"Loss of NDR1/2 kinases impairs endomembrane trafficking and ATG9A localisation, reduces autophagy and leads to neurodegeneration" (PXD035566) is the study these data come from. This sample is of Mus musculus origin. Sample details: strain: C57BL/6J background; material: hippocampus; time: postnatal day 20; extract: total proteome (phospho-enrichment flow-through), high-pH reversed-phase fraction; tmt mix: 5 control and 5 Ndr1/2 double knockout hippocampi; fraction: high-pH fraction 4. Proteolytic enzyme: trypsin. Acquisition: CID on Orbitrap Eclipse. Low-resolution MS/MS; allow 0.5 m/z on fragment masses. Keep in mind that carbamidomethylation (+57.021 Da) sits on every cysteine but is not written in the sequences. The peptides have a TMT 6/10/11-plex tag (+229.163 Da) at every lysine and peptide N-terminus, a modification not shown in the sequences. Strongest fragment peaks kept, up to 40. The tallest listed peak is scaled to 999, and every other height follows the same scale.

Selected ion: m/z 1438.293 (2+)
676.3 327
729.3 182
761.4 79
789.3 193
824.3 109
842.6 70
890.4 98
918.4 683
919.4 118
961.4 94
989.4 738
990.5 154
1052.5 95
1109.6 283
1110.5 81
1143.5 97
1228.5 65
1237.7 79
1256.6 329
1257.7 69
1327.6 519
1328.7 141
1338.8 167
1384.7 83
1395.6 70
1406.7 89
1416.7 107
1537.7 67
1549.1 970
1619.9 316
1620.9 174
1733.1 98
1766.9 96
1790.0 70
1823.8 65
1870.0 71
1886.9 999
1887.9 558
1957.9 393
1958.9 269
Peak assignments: y7 at 729.3 | y8 +L at 842.6 | y10 +PL at 1052.5 | y11 +G at 1109.6 | y12 +Q at 1237.7 | y13 +T at 1338.8 | y16 +APL at 1619.9 | y17 +L at 1733.1 | y18 +G at 1790.0 | y19 +P at 1886.9 | y20 +A at 1957.9 | b4 at 676.3 | b5 +I at 789.3 | b6 +E at 918.4 | b7 +A at 989.4 | b9 +PG at 1143.5 | b10 +L at 1256.6 | b11 +A at 1327.6 | b13 +PL at 1537.7 | b15 +TQ at 1766.9 | b16 +G at 1823.8 | y8-H2O at 824.3 | y19-NH3 at 1870.0 | b12-H2O at 1406.7 | a5 at 761.4 | a6 at 890.4 | a7 at 961.4 | a10 at 1228.5 | b6+i at 919.4 | b7+i at 990.5 | y11+i at 1110.5 | b10+i at 1257.7 | b11+i at 1328.7 | y16+i at 1620.9 | y19+i at 1887.9 | y20+i at 1958.9
Rank 1: YGPEIEAPGLAPLTQGPLLGPEAVTR
Posterior probability: 99%
Modified residues: only the fixed ones | Formula: C128[13C]4H212N31[15N]O39 | Bond coverage: 14 of 25 | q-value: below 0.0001 | From protein: Protein ELFN1 (Elfn1, Q8C8T7) | Residues: 470-495 | Species: Mus musculus | Measured neutral mass: 2874.571 Da | Residues the ladder does not order: Y1-E4, P12-L13, P17-L18, G20-R26